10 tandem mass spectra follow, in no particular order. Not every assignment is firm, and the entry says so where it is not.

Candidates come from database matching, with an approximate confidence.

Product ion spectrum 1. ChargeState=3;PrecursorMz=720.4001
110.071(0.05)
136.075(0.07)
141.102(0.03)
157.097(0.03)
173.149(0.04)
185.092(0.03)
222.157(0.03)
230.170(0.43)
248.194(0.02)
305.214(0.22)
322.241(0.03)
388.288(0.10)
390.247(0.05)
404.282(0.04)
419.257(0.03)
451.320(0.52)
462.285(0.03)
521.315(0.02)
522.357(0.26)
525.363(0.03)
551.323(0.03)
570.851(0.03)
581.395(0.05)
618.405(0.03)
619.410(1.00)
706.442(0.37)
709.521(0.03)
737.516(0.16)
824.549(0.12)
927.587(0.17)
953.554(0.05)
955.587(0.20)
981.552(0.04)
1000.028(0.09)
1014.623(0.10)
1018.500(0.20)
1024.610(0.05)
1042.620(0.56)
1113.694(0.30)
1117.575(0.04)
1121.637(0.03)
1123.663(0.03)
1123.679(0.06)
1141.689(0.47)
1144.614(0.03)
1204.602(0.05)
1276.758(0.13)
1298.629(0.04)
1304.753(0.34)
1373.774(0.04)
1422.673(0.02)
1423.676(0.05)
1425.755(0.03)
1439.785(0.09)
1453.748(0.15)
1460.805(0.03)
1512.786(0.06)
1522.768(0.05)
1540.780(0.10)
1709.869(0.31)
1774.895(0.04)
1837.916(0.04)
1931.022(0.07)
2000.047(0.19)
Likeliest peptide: [+304.2071]-K[+304.2071]SMSVYC[+45.9877]SPAK[+304.2071]
Est. probability: 0.90
Peak labels:
m/z 619.41: y3
m/z 1042.62: b4
m/z 451.32: y1
m/z 1141.69: b5
m/z 706.44: y4
m/z 1304.75: b6
m/z 1113.69: a5
m/z 522.36: y2
m/z 305.21: intact tag
m/z 955.59: b3
m/z 1018.50: y6
m/z 927.59: a3
m/z 737.52: b1
m/z 1453.75: b7
m/z 1276.76: a6
m/z 824.55: b2
m/z 1014.62: a4
m/z 1540.78: b8
m/z 136.08: immonium Y
m/z 1512.79: a8
m/z 1123.68: b5-H2O
m/z 1024.61: b4-H2O
m/z 1204.60: y8
m/z 1522.77: b8-H2O
m/z 1117.58: y7
m/z 709.52: a1
m/z 1425.76: a7
m/z 157.10: internal SP-CO
m/z 185.09: internal SP
m/z 1422.67: y10

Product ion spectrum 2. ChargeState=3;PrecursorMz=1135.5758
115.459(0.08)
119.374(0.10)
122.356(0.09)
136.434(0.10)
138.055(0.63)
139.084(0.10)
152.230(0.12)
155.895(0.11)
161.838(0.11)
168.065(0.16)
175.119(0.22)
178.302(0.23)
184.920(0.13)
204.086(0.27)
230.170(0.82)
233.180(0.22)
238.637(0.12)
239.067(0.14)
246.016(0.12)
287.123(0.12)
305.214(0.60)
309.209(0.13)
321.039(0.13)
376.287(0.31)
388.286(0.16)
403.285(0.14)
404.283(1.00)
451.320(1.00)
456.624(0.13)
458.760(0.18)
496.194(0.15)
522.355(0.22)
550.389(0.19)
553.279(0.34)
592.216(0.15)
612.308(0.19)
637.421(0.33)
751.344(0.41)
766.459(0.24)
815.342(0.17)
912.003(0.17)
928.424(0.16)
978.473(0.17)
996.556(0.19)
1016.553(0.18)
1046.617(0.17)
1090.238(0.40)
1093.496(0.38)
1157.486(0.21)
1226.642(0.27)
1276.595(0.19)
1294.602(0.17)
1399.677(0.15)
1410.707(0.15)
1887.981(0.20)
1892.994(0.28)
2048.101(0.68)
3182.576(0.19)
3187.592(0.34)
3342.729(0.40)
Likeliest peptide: [+304.2071]-VC[+45.9877]M[+15.9949]DLNDTVPEYK[+304.2071]ETTEESVK[+304.2071]
Est. probability: 0.90
Peak labels:
m/z 404.28: b1
m/z 451.32: y1
m/z 2048.10: y12
m/z 305.21: intact tag
m/z 751.34: b4-CH4SO
m/z 1093.50: b7-CH4SO
m/z 553.28: b2
m/z 637.42: y3
m/z 376.29: a1
m/z 1226.64: y8
m/z 766.46: y4
m/z 1157.49: b7
m/z 996.56: y6
m/z 550.39: y2
m/z 978.47: b6-CH4SO
m/z 815.34: b4
m/z 928.42: b5

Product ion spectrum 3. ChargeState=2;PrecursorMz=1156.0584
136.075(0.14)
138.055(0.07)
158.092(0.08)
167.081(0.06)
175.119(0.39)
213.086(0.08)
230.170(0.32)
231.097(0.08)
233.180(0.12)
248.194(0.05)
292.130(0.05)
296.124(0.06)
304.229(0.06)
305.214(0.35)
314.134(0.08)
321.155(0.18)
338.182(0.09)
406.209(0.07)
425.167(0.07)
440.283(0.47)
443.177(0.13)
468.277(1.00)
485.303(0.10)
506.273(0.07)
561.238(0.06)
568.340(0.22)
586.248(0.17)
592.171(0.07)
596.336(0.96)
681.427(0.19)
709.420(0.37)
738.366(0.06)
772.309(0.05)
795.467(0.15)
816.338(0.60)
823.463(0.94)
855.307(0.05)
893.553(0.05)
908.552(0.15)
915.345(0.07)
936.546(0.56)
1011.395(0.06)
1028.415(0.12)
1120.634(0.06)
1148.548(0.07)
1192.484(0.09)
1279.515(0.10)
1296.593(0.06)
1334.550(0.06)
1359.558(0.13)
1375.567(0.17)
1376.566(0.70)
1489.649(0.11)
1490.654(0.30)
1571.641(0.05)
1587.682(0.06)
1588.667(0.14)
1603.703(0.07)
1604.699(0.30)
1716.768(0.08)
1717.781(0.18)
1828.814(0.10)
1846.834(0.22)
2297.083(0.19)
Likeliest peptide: [+304.2071]-YQLNLPSYPDTEC[+45.9877]VYR
Est. probability: 0.90
Peak labels:
m/z 468.28: b1
m/z 596.34: b2
m/z 823.46: b4
m/z 816.34: y6
m/z 936.55: b5
m/z 440.28: a1
m/z 175.12: y1
m/z 709.42: b3
m/z 305.21: intact tag
m/z 568.34: a2
m/z 681.43: a3
m/z 321.16: y2-NH3
m/z 1375.57: y11
m/z 586.25: y4
m/z 795.47: a4
m/z 908.55: a5
m/z 136.08: immonium Y
m/z 443.18: internal PDTE
m/z 1028.42: y8
m/z 338.18: y2
m/z 158.09: y1-NH3
m/z 231.10: internal TE
m/z 213.09: internal PD
m/z 314.13: internal PDT
m/z 592.17: internal PDTEC[+45.9877]
m/z 1011.40: y8-NH3
m/z 1120.63: b7
m/z 296.12: internal PDT-H2O

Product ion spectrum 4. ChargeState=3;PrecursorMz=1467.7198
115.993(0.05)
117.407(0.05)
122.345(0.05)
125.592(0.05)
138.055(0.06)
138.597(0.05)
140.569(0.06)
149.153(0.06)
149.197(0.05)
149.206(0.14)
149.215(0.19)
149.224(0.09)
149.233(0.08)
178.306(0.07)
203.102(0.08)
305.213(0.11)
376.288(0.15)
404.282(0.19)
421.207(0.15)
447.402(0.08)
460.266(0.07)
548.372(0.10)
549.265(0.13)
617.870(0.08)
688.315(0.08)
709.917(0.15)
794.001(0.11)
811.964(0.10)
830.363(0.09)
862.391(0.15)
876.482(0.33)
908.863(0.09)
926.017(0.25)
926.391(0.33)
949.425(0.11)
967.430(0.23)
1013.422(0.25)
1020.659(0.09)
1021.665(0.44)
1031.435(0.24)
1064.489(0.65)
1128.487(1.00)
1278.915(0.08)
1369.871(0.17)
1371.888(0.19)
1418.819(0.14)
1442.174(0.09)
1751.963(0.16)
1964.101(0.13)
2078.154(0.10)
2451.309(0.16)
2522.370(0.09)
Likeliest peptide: [+304.2071]-VGGAK[+304.2071]PAGGDFGEVLNSTANATSTMTTEPPPEQM[+15.9949]TESP
Est. probability: 0.90
Peak labels:
m/z 1128.49: y10
m/z 1064.49: y10-CH4SO
m/z 1021.67: b5
m/z 876.48: b13++
m/z 926.02: b14++
m/z 1013.42: y9-H2O
m/z 1031.44: y9
m/z 404.28: b1
m/z 1751.96: b13
m/z 2451.31: b20
m/z 709.92: b10++
m/z 376.29: a1
m/z 421.21: internal EPPP
m/z 1418.82: b10
m/z 549.27: internal PPPEQ
m/z 1964.10: b15
m/z 305.21: intact tag
m/z 811.96: b12++
m/z 2078.15: b16
m/z 2522.37: b21
m/z 203.10: y2

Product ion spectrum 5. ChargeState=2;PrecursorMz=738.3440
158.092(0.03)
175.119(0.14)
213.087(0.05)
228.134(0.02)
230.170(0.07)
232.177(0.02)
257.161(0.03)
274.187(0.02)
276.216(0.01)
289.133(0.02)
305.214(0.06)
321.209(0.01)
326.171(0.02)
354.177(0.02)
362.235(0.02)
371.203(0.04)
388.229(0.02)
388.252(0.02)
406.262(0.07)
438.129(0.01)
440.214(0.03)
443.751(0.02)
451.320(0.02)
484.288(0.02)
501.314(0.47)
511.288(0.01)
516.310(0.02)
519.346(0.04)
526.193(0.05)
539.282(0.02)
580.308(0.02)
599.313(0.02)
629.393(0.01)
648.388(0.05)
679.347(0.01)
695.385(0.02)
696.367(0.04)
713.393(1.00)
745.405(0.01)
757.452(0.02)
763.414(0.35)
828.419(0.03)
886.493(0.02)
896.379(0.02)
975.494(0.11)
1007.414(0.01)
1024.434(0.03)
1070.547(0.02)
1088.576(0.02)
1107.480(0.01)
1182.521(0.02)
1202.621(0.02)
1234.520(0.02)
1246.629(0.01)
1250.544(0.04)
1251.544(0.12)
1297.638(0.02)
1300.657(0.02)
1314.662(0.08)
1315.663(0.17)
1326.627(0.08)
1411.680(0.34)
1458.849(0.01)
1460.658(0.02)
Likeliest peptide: [+304.2071]-M[+15.9949]QLQEAC[+45.9877]MR
Est. probability: 0.90
Peak labels:
m/z 175.12: y1
m/z 305.21: intact tag
m/z 526.19: y4
m/z 1024.43: y8
m/z 158.09: y1-NH3
m/z 886.49: b5-CH4SO
m/z 757.45: b4-CH4SO
m/z 289.13: y2-NH3
m/z 516.31: b2-CH4SO
m/z 896.38: y7
m/z 580.31: b2
m/z 629.39: b3-CH4SO
m/z 438.13: y3-NH3
m/z 1007.41: y8-NH3

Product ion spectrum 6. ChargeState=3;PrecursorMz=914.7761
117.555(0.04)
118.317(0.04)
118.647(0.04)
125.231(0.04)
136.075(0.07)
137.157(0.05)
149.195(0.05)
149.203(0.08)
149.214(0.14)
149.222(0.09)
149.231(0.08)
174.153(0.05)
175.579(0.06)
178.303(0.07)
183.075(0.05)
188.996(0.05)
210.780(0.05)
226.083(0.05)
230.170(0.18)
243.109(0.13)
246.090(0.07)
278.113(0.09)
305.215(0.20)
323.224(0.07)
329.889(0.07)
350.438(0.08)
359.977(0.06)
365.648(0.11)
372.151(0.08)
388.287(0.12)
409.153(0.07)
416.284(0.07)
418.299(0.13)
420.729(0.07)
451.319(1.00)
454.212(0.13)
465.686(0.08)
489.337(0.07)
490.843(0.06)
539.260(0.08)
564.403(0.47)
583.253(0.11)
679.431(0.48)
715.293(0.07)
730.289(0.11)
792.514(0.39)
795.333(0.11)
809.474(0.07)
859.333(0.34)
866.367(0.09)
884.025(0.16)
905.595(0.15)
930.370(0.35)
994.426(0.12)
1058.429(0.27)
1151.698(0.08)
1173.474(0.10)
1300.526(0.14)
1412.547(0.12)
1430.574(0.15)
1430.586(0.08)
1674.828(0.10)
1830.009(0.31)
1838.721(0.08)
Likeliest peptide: [+304.2071]-C[+45.9877]EM[+15.9949]EAQNQEYNMLLDIK[+304.2071]
Est. probability: 0.90
Peak labels:
m/z 451.32: y1
m/z 679.43: y3
m/z 564.40: y2
m/z 792.51: y4
m/z 930.37: b5
m/z 859.33: b4
m/z 1058.43: b6
m/z 305.22: intact tag
m/z 905.60: y5
m/z 1300.53: b8
m/z 454.21: b1
m/z 243.11: internal QN
m/z 1412.55: b9-NH3
m/z 994.43: b6-CH4SO
m/z 795.33: b4-CH4SO
m/z 583.25: b2
m/z 730.29: b3
m/z 866.37: b5-CH4SO
m/z 278.11: internal YN
m/z 372.15: internal NQE
m/z 409.15: internal YNM
m/z 136.08: immonium Y
m/z 246.09: internal NM

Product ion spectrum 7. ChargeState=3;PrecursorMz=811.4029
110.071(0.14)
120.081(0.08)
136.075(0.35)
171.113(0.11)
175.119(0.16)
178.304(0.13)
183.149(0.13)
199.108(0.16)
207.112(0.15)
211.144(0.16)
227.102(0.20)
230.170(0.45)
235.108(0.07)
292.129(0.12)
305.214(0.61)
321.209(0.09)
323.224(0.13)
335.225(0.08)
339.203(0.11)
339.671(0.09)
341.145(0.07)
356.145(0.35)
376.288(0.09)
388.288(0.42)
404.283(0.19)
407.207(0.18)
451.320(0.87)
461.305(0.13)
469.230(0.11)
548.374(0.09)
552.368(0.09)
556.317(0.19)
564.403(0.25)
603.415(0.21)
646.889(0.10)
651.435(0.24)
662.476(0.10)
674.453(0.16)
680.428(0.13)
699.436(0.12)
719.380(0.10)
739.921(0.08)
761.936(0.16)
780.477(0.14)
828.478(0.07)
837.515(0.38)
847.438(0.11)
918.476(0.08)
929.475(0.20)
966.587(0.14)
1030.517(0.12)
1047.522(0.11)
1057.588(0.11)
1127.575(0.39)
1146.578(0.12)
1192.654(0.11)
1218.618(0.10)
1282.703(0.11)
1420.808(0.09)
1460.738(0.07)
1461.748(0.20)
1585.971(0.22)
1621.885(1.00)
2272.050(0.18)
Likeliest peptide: [+304.2071]-QVSASELC[+45.9877]TSGILDRDTMR
Est. probability: 0.55
Peak labels:
m/z 305.21: intact tag
m/z 407.21: y3
m/z 175.12: y1
m/z 1146.58: y10-NH3
m/z 339.67: y5++

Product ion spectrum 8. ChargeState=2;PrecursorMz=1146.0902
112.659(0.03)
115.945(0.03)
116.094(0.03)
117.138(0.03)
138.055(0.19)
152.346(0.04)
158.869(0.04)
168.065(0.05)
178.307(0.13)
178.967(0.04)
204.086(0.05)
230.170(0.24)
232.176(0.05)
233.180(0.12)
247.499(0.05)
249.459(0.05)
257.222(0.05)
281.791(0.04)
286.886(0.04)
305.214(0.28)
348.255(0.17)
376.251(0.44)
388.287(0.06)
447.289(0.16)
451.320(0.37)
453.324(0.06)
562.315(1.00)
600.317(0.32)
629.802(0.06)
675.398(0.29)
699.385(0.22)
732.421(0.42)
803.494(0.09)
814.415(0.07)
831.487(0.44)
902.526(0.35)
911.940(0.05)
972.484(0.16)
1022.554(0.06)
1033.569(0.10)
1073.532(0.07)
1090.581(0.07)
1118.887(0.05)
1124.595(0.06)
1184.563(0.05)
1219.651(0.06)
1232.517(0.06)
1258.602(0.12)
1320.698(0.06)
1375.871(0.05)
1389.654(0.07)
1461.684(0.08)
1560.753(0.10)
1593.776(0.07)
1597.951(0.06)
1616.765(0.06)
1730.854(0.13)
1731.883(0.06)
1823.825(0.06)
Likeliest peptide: [+304.2071]-AADIGVAMGQTGTDVC[+45.9877]K[+304.2071]
Est. probability: 0.90
Peak labels:
m/z 562.32: b3
m/z 831.49: b6
m/z 376.25: b1
m/z 732.42: b5
m/z 451.32: y1
m/z 902.53: b7
m/z 600.32: y2
m/z 675.40: b4
m/z 305.21: intact tag
m/z 699.39: y3
m/z 348.26: a1
m/z 972.48: y6
m/z 447.29: b2
m/z 1258.60: y9
m/z 1033.57: b8
m/z 803.49: a6
m/z 1090.58: b9
m/z 814.42: y4
m/z 1073.53: y7
m/z 1389.65: y10
m/z 629.80: y9++
m/z 1823.83: b16-NH3
m/z 1616.77: y13
m/z 1184.56: y8-NH3

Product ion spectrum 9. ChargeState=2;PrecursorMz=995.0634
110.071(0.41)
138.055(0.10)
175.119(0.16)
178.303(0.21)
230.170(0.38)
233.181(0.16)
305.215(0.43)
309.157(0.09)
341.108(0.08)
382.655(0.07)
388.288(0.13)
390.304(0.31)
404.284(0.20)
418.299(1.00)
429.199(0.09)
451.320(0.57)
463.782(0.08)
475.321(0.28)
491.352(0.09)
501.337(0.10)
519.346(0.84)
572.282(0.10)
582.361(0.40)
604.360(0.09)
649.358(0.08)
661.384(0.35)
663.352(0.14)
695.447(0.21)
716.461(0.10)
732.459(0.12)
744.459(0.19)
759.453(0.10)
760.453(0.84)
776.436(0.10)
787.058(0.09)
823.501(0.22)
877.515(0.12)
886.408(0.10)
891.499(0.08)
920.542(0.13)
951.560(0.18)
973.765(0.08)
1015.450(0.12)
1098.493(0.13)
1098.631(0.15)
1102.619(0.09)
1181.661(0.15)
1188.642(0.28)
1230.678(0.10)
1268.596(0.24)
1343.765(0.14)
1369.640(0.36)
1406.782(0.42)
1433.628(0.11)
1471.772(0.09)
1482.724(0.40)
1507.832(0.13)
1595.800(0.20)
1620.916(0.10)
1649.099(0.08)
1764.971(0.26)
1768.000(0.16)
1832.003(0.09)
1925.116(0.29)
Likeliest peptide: [+304.2071]-LTPQM[+15.9949]FQQLMK[+304.2071]
Est. probability: 0.99
Peak labels:
m/z 418.30: b1
m/z 519.35: b2
m/z 451.32: y1
m/z 305.22: intact tag
m/z 1406.78: y9-CH4SO
m/z 582.36: y2
m/z 390.30: a1
m/z 823.50: y4
m/z 695.45: y3
m/z 744.46: b4
m/z 951.56: y5
m/z 1181.66: y7-CH4SO
m/z 1098.63: y6
m/z 1343.77: b9-CH4SO
m/z 1507.83: y10-CH4SO
m/z 501.34: b2-H2O
m/z 1230.68: b8-CH4SO
m/z 716.46: a4
m/z 491.35: a2
m/z 1102.62: b7-CH4SO
m/z 891.50: b5

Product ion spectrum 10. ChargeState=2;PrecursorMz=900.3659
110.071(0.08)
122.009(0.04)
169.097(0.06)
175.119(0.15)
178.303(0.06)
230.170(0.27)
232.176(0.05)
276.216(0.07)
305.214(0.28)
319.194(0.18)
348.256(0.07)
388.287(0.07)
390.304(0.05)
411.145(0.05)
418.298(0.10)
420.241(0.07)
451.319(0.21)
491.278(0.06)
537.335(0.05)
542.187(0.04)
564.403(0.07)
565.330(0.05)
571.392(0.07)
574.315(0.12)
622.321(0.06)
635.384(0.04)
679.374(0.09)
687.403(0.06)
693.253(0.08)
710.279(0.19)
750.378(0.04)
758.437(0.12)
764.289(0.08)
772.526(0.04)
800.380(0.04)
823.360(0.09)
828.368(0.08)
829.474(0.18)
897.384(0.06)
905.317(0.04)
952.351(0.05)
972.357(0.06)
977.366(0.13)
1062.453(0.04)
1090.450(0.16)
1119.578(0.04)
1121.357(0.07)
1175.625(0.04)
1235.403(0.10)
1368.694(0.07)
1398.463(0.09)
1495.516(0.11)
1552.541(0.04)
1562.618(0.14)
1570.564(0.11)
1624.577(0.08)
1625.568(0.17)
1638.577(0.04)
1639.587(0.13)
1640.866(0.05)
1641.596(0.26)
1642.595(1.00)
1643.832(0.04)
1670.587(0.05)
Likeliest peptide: [+304.2071]-PYNC[+45.9877]C[+45.9877]LPAMSC[+45.9877]R
Est. probability: 0.90
Peak labels:
m/z 305.21: intact tag
m/z 710.28: y6
m/z 1090.45: b6
m/z 175.12: y1
m/z 977.37: b5
m/z 1235.40: y10
m/z 823.36: y7
m/z 1398.46: y11
m/z 679.37: b3
m/z 828.37: b4
m/z 693.25: y6-NH3
m/z 1121.36: y9
m/z 972.36: y8
m/z 537.34: a2
m/z 565.33: b2
m/z 411.15: y3
m/z 542.19: y4
m/z 1062.45: a6

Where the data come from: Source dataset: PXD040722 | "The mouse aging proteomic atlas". The origin of the sample is Mus musculus. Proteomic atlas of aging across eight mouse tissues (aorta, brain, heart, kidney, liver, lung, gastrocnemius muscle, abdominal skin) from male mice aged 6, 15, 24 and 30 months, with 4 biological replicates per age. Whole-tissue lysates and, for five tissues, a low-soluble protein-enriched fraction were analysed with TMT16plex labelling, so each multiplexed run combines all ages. Sample details: strain: C57BL/6J; genotype: wild type; mixed in run: ages 6, 15, 24 and 30 months. The peptides come from proteins digested with trypsin. Run on Orbitrap Fusion Lumos.